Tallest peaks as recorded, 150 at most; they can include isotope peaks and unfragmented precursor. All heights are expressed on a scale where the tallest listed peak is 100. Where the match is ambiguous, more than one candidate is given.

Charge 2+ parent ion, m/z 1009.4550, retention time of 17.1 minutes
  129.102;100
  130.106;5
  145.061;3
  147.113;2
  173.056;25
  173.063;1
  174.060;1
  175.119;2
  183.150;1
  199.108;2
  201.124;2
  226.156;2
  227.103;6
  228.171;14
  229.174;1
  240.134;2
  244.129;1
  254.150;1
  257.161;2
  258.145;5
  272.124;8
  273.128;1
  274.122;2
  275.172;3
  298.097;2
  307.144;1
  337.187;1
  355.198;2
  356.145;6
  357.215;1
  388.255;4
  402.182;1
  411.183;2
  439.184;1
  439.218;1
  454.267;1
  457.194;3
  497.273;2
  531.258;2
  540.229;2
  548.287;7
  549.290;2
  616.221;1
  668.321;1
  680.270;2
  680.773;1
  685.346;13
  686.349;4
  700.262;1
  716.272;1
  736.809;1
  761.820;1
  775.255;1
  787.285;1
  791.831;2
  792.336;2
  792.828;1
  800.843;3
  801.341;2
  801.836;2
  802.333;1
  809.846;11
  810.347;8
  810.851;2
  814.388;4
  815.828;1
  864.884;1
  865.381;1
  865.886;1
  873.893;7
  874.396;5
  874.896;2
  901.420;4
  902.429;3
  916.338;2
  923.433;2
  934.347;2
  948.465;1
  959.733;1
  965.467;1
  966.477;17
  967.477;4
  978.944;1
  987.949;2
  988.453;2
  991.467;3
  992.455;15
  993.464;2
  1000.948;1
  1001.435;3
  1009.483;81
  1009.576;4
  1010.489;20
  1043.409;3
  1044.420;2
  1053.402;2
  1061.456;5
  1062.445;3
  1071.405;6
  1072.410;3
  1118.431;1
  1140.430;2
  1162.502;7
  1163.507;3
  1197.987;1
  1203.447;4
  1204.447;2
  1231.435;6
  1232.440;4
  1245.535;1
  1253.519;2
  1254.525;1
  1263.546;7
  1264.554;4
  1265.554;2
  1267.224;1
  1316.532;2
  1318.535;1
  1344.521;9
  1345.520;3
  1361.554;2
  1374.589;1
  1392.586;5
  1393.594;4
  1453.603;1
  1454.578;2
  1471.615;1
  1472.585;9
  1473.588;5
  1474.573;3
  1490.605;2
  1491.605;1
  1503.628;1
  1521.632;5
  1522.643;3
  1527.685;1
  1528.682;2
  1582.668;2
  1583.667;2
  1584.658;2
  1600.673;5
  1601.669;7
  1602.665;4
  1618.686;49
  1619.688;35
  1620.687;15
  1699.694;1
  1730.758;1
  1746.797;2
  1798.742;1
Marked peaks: y1-18 (129.102), y1-18 iso1 (130.106), a1 (145.061), y1 (147.113), b1 (173.056), b1 iso1 (174.060), int. PE-28 (199.108), int. KP (226.156), int. PE (227.103), int. VK (228.171), int. VK iso1 (229.174), a2 (244.129), y2-18 (257.161), y2-17 (258.145), b2 (272.124), b2 iso1 (273.128), int. C[Carbamidomethyl]L (274.122), y2 (275.172), int. HC[Carbamidomethyl] (298.097), int. KPE-18 (337.187), int. KPE (355.198), int. PEE (356.145), y3 (388.255), int. C[Carbamidomethyl]LQ (402.182), int. HC[Carbamidomethyl]L (411.183), int. VKPE (454.267), int. PEET (457.194), b4 (497.273), y4-17 (531.258), y4 (548.287), y4 iso1 (549.290), y5-17 (668.321), y5 (685.346), y5 iso1 (686.349), y13-18(2+) (800.843), y13-18(2+) iso1 (801.341), y13-18(2+) iso2 (801.836), y13-18(2+) iso3 (802.333), y13(2+) (809.846), y13(2+) iso1 (810.347), y13(2+) iso2 (810.851), y6 (814.388), b13(2+) (815.828), y14-18(2+) (864.884), y14-18(2+) iso1 (865.381), y14-18(2+) iso2 (865.886), y14(2+) (873.893), y14(2+) iso1 (874.396), y14(2+) iso2 (874.896), y7 (901.420), y7 iso1 (902.429), y15(2+) (923.433), p-17(2+) (1000.948), y8 (1061.456), y9 (1162.502), y9 iso1 (1163.507), y10-18 (1245.535), y10 (1263.546), y10 iso1 (1264.554), y10 iso2 (1265.554), b11-17 (1316.532), y11-18 (1374.589), y11 (1392.586), y11 iso1 (1393.594), b12-17 (1453.603), y12-18 (1503.628), y12 (1521.632), y12 iso1 (1522.643), y13-18 (1600.673), y13-17 (1601.669), y13-17 iso1 (1602.665), y13 (1618.686), y13 iso1 (1619.688), y13 iso2 (1620.687)
First choice: [Carbamyl]-EVKPEETTC[Carbamidomethyl]SEHC[Carbamidomethyl]LQK 99%
Mods: carbamylation on the N-terminus, carbamidomethylation on C9 and carbamidomethylation on C13 | Chemical formula: C81H132N24O32S2 | Theoretical neutral mass: 2016.8881 Da | Cleavages seen: 15 of 15 | Organism: Homo sapiens | Precursor neutral mass: 2016.895 Da | Order taken from the database: none

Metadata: In terms of species, the sample is from Homo sapiens. Sample details: clinical group: histologically normal; time: adult; material: monocytes; extract: basic reversed-phase peptide fractionation; method: basic reversed-phase fractionation, LTQ Orbitrap Elite; fraction: 07. Proteins were subjected to digestion with trypsin. For these spectra the fragmentation method was HCD.